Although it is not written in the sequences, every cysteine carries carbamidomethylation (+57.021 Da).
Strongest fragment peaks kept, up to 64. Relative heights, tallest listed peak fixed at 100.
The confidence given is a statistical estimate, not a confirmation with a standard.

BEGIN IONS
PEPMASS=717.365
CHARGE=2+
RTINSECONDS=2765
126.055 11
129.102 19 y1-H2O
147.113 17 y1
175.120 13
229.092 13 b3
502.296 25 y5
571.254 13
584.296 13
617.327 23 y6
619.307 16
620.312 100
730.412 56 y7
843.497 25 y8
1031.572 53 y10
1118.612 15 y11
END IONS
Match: GGNSSSTLIDGGQIK (99%)
PTMs: none; Formula: C58H100N18O24; Theoretical neutral mass: 1432.7158 Da; Bond coverage: 8 of 14; Species: Solanum lycopersicum; Precursor neutral mass: 1432.715 Da

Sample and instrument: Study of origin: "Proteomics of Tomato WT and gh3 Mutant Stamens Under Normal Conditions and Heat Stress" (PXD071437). The sample was taken from Solanum lycopersicum. Proteins were digested with trypsin. The measurements were made on Q Exactive.